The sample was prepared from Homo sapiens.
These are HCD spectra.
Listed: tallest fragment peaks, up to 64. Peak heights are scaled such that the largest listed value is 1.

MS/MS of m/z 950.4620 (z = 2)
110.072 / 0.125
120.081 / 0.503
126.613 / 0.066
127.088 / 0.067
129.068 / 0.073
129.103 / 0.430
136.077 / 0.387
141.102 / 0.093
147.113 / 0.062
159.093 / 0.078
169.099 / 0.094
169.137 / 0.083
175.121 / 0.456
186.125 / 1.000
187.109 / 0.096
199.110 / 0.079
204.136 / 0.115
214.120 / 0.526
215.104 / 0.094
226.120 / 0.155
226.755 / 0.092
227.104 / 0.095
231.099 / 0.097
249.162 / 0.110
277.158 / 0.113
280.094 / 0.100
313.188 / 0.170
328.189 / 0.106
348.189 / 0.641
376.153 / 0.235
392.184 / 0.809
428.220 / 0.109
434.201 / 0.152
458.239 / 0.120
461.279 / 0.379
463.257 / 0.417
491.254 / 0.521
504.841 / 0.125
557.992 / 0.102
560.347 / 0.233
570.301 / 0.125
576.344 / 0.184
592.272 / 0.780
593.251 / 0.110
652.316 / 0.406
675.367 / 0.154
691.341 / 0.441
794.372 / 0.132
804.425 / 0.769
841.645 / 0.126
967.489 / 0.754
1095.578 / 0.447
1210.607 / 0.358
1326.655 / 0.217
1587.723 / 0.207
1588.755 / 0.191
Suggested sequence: NVVDFDDKYIVSASGDR (0.99)
Modified residues: none | Elemental formula: C82H126N22O30 | Precursor mass error: +4.4 ppm | Backbone bonds with an ion: 11 of 16 | Precursor neutral mass: 1898.909 Da
Annotated peaks: 120.081: imm(F); 136.077: imm(Y); 169.099: int. VS-H2O; 175.121: y1; 186.125: a2; 187.109: int. VS; 214.120: b2; 215.104: int. VD; 249.162: int. YI-CO; 277.158: int. YI; 313.188: b3; 428.220: b4; 434.201: y4; 463.257: int. YIVS; 592.272: y6; 691.341: y7; 794.372: y14 2+; 804.425: y8; 967.489: y9; 1095.578: y10; 1210.607: y11; 1587.723: y14